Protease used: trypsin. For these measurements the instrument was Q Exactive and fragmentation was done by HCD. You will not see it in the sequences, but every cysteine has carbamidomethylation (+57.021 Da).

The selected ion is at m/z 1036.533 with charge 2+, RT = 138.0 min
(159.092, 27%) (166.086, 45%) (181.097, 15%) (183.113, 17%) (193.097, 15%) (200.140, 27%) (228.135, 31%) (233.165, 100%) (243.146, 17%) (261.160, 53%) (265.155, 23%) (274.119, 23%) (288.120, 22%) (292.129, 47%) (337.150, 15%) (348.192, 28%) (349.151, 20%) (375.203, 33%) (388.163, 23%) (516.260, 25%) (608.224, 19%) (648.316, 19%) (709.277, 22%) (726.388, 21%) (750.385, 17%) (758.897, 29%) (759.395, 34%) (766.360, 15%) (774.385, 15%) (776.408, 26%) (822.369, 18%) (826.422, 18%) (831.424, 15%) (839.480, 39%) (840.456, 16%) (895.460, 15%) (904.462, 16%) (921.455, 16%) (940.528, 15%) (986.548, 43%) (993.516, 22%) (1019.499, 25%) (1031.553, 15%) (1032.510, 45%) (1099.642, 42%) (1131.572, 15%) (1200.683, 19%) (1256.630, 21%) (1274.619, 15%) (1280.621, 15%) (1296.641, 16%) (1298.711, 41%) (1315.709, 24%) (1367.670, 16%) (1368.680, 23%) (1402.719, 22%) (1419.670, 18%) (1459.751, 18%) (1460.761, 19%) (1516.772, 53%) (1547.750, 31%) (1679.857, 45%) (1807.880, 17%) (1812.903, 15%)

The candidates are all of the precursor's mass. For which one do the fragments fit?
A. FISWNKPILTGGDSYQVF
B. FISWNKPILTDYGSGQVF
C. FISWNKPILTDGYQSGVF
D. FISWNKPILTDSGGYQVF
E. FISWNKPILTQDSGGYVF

D

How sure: 0.99
Peak assignments: 166.09 (y1 +F); 265.16 (y2 +V); 1296.64 (y12); 261.16 (b2 +FI); 348.19 (b3 +S); 648.32 (b5 +WN); 776.41 (b6 +K); 986.55 (b8 +PI); 1099.64 (b9 +L); 1200.68 (b10 +T); 1315.71 (b11 +D); 1402.72 (b12 +S); 1459.75 (b13 +G); 1516.77 (b14 +G); 758.90 (b14(2+)); 1679.86 (b15 +Y); 1807.88 (b16 +Q); 904.46 (b16(2+)); 375.20 (y3-H2O); 243.15 (b2-H2O); 516.26 (b4-H2O); 759.40 (b6-NH3); 750.39 (b14-NH3(2+)); 831.42 (b15-H2O(2+)); 895.46 (b16-H2O(2+)); 233.17 (a2); 200.14 (int. QV-CO); 228.14 (int. QV); 274.12 (int. SW); 292.13 (int. YQ); 349.15 (int. GYQ); 388.16 (int. SWN); 159.09 (W immonium); 1460.76 (b13 iso1)